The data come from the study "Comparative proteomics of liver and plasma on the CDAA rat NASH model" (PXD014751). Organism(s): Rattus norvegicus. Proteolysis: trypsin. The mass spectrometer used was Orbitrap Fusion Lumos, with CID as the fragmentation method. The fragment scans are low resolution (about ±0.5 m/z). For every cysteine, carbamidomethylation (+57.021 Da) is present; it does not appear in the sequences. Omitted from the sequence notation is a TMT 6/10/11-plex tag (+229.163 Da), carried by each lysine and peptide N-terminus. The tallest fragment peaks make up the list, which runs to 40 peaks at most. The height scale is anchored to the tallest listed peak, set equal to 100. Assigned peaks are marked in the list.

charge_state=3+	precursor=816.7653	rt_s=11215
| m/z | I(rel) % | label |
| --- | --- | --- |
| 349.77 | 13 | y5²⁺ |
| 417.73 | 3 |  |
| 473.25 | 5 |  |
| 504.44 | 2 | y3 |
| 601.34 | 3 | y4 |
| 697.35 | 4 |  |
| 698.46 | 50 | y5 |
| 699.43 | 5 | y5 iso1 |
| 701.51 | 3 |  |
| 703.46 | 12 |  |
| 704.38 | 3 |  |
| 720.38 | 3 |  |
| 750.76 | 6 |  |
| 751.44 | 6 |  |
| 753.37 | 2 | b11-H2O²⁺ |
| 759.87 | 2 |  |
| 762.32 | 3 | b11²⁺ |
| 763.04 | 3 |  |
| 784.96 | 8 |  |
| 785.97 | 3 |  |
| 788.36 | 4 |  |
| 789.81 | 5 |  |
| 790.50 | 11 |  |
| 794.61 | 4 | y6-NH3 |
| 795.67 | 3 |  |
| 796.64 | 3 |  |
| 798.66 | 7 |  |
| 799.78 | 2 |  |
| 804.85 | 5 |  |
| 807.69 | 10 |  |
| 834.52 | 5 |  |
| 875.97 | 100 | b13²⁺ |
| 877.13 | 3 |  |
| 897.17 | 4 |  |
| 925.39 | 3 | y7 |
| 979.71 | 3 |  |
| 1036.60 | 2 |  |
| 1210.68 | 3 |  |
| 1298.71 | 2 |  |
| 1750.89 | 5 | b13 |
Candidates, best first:
1) TLDMENFNTEVNIPPGAK | toss-up
Precursor neutral mass: 2447.274 Da